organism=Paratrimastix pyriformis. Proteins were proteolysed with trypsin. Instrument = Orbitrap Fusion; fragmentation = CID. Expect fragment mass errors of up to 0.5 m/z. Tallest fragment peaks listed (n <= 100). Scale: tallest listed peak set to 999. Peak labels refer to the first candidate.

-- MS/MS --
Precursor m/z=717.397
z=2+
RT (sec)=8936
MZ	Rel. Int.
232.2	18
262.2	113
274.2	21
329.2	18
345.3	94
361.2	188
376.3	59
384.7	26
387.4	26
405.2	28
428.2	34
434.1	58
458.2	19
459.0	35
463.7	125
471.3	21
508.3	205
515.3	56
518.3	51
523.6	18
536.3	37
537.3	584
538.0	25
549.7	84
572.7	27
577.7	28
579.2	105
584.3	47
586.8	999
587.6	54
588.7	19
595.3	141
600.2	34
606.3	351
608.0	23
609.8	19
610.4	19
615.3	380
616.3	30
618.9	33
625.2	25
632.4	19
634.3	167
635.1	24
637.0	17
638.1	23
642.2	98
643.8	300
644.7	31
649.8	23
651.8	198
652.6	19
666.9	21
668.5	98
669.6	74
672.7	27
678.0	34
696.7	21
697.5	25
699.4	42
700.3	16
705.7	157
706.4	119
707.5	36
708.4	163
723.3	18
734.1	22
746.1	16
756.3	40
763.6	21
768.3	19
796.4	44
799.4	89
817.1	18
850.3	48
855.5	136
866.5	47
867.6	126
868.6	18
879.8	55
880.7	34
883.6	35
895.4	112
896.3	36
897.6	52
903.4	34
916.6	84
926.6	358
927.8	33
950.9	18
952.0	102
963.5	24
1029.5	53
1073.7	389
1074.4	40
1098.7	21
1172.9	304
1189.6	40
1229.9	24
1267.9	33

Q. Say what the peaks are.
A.
mz,ion
262.2,y(3) +GGE
361.2,y(4) +V
508.3,y(5) +F
579.2,y(6) +A
850.3,y(9) +GDV
963.5,y(10) +L
471.3,b(3) +[+229.1629]-GLA
855.5,b(7)
926.6,b(8) +A
1073.7,b(9) +F
1172.9,b(10) +V
708.4,precursor-H2O++

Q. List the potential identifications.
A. [+229.1629]-GLALGDVAFVGGE
Confidence: high
Also possible: n/a

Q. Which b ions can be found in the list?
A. b3, b7, b8, b9 and b10.

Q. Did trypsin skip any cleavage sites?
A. No missed cleavages.

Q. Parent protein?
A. Uncharacterized protein (PAPYR_1757, A0ABQ8UWB6), residues 700 to 712.